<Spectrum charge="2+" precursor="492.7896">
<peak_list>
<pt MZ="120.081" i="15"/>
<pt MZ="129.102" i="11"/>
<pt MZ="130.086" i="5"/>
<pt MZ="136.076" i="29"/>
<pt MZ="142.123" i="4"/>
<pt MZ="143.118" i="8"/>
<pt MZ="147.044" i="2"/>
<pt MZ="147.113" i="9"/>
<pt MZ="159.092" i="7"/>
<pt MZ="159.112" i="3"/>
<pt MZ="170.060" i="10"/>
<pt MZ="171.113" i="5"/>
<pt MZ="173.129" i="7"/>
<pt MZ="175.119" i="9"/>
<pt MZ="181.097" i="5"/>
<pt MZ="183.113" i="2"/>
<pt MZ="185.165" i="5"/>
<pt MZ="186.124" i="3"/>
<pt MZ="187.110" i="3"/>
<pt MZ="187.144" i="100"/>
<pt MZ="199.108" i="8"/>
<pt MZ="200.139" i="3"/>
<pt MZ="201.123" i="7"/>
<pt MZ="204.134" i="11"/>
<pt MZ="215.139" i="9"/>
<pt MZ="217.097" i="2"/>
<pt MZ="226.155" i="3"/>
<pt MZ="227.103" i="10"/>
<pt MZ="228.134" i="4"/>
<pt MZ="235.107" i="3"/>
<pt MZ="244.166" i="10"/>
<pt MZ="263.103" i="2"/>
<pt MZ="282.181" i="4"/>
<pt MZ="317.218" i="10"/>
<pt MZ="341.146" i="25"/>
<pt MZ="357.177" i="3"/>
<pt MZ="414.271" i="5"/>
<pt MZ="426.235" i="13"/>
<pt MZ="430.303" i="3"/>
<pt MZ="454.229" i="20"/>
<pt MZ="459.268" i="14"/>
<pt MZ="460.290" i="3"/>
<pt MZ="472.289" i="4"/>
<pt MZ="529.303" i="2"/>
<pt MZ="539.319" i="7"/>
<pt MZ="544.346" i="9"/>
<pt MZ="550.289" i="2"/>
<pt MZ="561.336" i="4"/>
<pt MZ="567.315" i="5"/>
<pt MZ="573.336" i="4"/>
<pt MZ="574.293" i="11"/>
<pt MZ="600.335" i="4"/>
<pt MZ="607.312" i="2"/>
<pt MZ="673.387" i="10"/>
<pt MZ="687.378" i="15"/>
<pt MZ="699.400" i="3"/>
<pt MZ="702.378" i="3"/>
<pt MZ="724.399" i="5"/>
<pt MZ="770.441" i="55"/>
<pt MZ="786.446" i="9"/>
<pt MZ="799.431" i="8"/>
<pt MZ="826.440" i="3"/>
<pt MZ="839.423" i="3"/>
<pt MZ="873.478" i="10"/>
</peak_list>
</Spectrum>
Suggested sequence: TIPENILGK (prob. 99%)
Formula: C44H77N11O14
Calculated mass: 983.5651 Da
Error: -0.5 ppm
Cleavages seen: 7 of 8
Annotated peaks: y1 +K 147.11; y2 +G 204.13; y3 +L 317.22; y4 +I 430.30; y5 +N 544.35; y6 +E 673.39; y7 +P 770.44; b2 +TI 215.14; y1-18 129.10; y1-17 130.09; y2-18 186.12; y2-17 187.11; a2 187.14; int(PEN) 341.15; int(ENI) 357.18; int(IPEN) 454.23; int(PENIL) 567.32

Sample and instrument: Species in the dataset: Spodoptera frugiperda and Trichoplusia ni. Experimental condition: strain: Sf21; material: cells; extract: tryptic peptides, high pH reversed-phase prefractionated; method: MaxQuant Andromeda peak list, HCD FTMS. Enzymatic digestion was performed using trypsin. The peak lists were processed by MaxQuant, which moves fragments of known charge to their 1+ m/z.